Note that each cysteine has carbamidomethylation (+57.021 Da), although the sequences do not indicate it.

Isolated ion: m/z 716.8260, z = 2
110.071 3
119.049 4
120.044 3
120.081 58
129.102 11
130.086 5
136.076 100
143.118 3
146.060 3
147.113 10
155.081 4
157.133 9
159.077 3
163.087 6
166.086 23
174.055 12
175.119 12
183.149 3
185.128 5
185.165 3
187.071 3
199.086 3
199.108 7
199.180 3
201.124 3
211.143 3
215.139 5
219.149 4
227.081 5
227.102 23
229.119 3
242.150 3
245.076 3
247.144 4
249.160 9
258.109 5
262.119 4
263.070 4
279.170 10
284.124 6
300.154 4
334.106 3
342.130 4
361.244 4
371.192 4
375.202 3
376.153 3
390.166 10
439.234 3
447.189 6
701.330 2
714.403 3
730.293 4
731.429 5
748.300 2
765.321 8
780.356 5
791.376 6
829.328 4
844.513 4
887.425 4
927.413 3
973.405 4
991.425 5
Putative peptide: W[Trp->Kynurenin]AIDM[Oxidation]AGPEYIF
Confidence: likely
Annotated peaks: Imm-Y = 136.08, Imm-F = 120.08, int. PE = 227.10, y1 = 166.09, y2 = 279.17, int. PEY = 390.17, int. AI-CO = 157.13, b7 = 765.32, int. PE-CO = 199.11, int. GPE = 284.12, a1 = 163.09, int. AIDM[Oxidation] = 447.19, int. AI = 185.13, b9 = 991.43, int. AID = 300.15, int. DM[Oxidation] = 263.07, int. GP = 155.08, b9-H2O = 973.41, b2 = 262.12, int. ID-CO = 201.12, b3 = 375.20, int. ID = 229.12, int. DM[Oxidation]A = 334.11, int. IDM[Oxidation] = 376.15

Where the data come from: Species listed for the study: Spodoptera frugiperda and Trichoplusia ni. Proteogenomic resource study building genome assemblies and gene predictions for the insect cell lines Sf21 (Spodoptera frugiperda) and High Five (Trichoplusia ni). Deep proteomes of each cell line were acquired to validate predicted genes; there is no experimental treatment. Sample details: strain: Sf21; material: cells; extract: tryptic peptides, high pH reversed-phase prefractionated; method: MaxQuant Andromeda peak list, HCD FTMS. Protease for the digest: trypsin. Multiply charged fragments may be listed at their singly charged m/z, since the data were charge-deconvoluted.